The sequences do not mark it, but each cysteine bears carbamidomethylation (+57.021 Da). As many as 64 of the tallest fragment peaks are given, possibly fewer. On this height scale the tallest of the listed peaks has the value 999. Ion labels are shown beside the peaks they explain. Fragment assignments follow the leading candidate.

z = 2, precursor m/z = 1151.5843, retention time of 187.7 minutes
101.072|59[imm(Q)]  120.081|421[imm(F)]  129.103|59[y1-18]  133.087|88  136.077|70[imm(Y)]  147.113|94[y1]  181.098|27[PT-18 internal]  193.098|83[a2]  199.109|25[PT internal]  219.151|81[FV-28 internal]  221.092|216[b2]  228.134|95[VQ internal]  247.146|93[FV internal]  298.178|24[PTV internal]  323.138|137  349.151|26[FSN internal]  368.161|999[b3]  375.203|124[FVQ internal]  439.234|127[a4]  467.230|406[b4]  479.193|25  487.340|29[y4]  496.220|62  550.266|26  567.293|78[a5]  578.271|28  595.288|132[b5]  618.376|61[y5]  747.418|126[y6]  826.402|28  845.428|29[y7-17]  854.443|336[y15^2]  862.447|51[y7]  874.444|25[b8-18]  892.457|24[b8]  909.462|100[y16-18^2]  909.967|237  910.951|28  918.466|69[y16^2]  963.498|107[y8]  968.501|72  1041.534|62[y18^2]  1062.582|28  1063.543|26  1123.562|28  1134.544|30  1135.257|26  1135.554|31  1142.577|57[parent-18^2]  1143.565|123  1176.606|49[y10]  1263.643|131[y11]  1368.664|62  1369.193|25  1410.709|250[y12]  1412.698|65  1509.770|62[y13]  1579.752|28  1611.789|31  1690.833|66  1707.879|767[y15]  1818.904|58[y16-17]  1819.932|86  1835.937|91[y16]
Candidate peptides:
1. GYFVQPTVFSNVTDEMRIAK - 99%
Formula: C104H160N26O31S | Calculated monoisotopic mass: 2301.1464 Da | Cleavages seen: 14 of 19 | Precursor neutral mass: 2301.154 Da | Order not fixed by the main ion series: G1-Y2, P6-T7, N11-V12, R17-A19

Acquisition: The sample originates from Homo sapiens. Conditions of this sample: method: Q Exactive, LC-MS/MS. Proteolysis was carried out with trypsin. Fragmentation method: HCD.